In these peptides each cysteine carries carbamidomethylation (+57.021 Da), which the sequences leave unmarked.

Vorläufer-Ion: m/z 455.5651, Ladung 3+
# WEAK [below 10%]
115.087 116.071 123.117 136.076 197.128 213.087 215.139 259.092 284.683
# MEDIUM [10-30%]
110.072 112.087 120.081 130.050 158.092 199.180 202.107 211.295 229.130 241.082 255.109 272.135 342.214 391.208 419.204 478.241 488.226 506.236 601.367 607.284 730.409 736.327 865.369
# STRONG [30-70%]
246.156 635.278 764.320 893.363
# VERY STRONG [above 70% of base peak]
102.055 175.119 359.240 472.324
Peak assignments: 175.12 (y1+ +R) | 246.16 (y2+ +A) | 359.24 (y3+ +I) | 472.32 (y4+ +I) | 601.37 (y5+ +E) | 730.41 (y6+ +E) | 272.14 (b2+ +RD) | 419.20 (b3+ +F) | 506.24 (b4+ +S) | 635.28 (b5+ +E) | 764.32 (b6+ +E) | 893.36 (b7+ +E) | 158.09 (y1-NH3+) | 229.13 (y2-NH3+) | 342.21 (y3-NH3+) | 255.11 (b2-NH3+) | 488.23 (b4-H2O+) | 391.21 (a3+) | 478.24 (a4+) | 607.28 (a5+) | 736.33 (a6+) | 865.37 (a7+) | 241.08 (internal EE-H2O) | 259.09 (internal EE) | 102.06 (imm. E) | 112.09 (imm. R-NH3) | 120.08 (imm. F)
Shortlist:
- RDFSEEEIIAR (prob. 99%)
Calculated mass: 1363.6732 Da
Intensity explained: 86%
Taxon: Escherichia coli
Observed mass: 1363.673 Da
Order not shown by the fragments: R1-D2

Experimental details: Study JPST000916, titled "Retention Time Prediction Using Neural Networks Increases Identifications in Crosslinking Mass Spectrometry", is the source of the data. The sample was sourced from Escherichia coli. The sample: strain: K-12 BW25113; material: cell lysate (soluble high molecular weight proteome); treatment: crosslinked with disuccinimidyl suberate; extract: SEC fractions pooled, SCX and hSAX fractionation; fraction: SCX 18, hSAX 10. The protease here was trypsin. Note that the instrument was Q Exactive.